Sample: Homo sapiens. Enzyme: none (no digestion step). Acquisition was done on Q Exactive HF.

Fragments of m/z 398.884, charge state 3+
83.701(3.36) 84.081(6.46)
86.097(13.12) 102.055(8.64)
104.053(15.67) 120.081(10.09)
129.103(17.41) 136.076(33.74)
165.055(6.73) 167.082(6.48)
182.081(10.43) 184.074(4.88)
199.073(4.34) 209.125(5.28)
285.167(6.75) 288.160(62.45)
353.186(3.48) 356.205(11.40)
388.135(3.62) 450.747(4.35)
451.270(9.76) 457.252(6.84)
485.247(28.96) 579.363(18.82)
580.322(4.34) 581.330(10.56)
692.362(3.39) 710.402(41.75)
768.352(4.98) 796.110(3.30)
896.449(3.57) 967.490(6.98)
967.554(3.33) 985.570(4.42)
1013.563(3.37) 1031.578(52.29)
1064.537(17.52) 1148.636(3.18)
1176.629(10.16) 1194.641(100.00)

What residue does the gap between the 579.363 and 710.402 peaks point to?
A difference of 131.039 is observed; it matches methionine (M), residue mass 131.040.

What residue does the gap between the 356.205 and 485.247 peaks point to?
They sit 129.042 apart, and that matches glutamate (E) (residue mass 129.043).

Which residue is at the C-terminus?
The residue is tyrosine (Y).

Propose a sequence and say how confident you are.
1) RQAEMKRLY: 99%

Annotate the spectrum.
182.081 = y1, 451.270 = y3, 579.363 = y4, 710.402 = y5, 285.167 = b2, 356.205 = b3, 485.247 = b4, 450.747 = b7++, 1013.563 = b8, 457.252 = a4, 985.570 = a8, 1194.641 = prec, 84.081 = immonium K-NH3, 86.097 = immonium L/I, 102.055 = immonium E, 104.053 = immonium M, 136.076 = immonium Y

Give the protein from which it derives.
Gem-associated protein 8 (GEMIN8, Q9NWZ8), residues 197 to 205.

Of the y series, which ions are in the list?
y1, y3, y4 and y5.